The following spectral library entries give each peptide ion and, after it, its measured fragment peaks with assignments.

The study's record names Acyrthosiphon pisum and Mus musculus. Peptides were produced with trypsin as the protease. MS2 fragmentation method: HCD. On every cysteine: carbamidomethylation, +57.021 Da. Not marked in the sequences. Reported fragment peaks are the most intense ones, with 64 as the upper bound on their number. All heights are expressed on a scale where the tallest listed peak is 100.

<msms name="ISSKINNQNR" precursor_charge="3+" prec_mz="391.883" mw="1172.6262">
<m_z>110.0712 112.0868 115.0865 127.1248 127.1309 128.1343 129.1022 129.1315 129.1377 130.1348 134.1482 138.0660 147.0762 149.0231 158.0923 173.1283 175.1189 178.1338 183.1491 206.1288 210.0253 211.1439 212.1392 216.1342 223.1552 251.1502 255.1451 262.1509 272.1716 289.1616 302.1610 329.1933 356.1927 370.1871 373.2191 383.1942 398.2388 416.2504 417.2204 424.2300 443.7461 471.2670 487.2625 489.2235 512.2283 515.2393 516.2226 522.2643 528.2887 530.7779 531.2618 533.2496 555.3239 572.3147 602.3076 628.2794 645.3058 646.3342 656.2748 656.3182 685.3989 741.3630 758.3893 886.4836</m_z>
<intensity>100 3 2 2 1 2 28 2 3 3 2 4 2 2 3 2 10 6 5 2 2 3 2 5 34 18 15 3 5 1 4 1 2 2 3 2 1 2 2 3 4 5 2 7 2 2 2 1 2 2 4 56 2 5 8 3 22 67 1 2 3 3 23 2</intensity>
<ion>"" "imm. R-NH3" "" "" "" "" "" "" "" "" "" "" "" "" "y1-NH3" "a2" "y1" "" "" "" "" "" "" "" "" "" "" "" "" "y2" "" "" "" "" "" "" "b4-H2O" "b4" "y3" "" "y7++" "" "y8++" "" "" "" "" "y9-NH3++" "" "y9++" "y4" "" "" "" "" "y5-NH3" "y5" "" "" "" "" "y6-NH3" "y6" "y7"</ion>
</msms>
Match confidence: very high, 99%